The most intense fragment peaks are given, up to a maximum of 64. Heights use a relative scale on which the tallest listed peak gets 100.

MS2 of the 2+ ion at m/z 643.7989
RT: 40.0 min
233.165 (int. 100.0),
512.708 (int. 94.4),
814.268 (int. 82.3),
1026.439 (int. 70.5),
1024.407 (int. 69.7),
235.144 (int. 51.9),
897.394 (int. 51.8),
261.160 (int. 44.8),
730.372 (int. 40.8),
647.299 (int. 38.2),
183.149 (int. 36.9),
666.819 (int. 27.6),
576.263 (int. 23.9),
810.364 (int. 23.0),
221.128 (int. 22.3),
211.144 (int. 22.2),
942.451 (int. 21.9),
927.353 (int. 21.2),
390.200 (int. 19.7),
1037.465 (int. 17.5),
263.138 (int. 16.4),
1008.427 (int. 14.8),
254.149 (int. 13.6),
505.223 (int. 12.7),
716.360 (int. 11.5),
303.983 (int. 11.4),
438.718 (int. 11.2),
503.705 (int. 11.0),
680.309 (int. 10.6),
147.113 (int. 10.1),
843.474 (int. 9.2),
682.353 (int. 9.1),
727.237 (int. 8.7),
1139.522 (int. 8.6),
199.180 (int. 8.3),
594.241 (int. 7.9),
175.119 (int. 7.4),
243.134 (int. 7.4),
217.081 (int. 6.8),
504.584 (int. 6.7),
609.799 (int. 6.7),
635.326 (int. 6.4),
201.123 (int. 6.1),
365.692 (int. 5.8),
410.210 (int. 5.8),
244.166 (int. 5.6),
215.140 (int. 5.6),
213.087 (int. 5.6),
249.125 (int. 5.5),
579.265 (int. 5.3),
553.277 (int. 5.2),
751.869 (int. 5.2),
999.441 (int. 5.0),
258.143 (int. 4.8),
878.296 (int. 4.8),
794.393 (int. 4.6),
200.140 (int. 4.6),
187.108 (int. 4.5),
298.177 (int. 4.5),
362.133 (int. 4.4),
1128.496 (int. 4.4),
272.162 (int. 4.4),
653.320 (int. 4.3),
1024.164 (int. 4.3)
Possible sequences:
1. FLESYAADNEK: 99%
Modified residues: none
Explained intensity: 35%
Cleavages seen: 9 of 10
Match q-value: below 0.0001
Protein: UPF3B regulator of nonsense mediated mRNA decay (UPF3B, A0AAA9SYT0)
Taxon: Bos taurus
Observed mass: 1285.583 Da
Order taken from the database: N9-E10
Annotation:
233.17 a2
1026.44 y9
897.39 b8
261.16 b2
647.30 y6
576.26 y5
810.36 y7
390.20 b3
1008.43 y9-H2O
505.22 y4
147.11 y1
1139.52 y10
258.14 y2-H2O

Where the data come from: Taxon: Bos taurus. Sample conditions: material: testes parenchyma. Protease: trypsin. The instrument in this experiment was Q Exactive; ions were fragmented by HCD.